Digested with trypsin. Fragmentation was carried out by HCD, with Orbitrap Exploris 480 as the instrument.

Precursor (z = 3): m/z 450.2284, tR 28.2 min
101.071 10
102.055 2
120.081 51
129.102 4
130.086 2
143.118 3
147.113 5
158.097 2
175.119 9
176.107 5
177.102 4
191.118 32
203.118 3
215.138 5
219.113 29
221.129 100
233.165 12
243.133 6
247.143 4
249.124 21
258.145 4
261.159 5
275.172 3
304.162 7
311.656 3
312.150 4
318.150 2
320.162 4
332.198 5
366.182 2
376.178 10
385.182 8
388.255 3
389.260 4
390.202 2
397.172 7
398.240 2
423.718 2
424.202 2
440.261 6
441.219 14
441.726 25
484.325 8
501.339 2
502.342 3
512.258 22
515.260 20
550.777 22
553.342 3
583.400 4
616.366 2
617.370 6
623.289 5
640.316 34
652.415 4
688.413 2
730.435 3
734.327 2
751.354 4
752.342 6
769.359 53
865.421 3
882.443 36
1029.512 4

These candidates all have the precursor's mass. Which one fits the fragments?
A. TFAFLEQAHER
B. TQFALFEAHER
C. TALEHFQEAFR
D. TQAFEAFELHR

A.

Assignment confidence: secure, 99%
Peak labels:
imm Q 101.071
imm E 102.055
imm F 120.081
y1+ 175.119
int FA-CO 191.118
int LE-CO 215.138
int FA 219.113
a2+ 221.129
int FL-CO 233.165
int LE 243.133
b2+ 249.124
int FL 261.159
y2+ 304.162
y5-H2O++ 311.656
y5-NH3++ 312.150
b3+ 320.162
int AFL 332.198
int FAF 366.182
y6-H2O++ 376.178
y6++ 385.182
int FLE 390.202
y3+ 441.219
y7++ 441.726
y4+ 512.258
y8++ 515.260
y9++ 550.777
y5-NH3+ 623.289
y5+ 640.316
y6-H2O+ 751.354
y6+ 769.359
y7-NH3+ 865.421
y7+ 882.443
y8+ 1029.512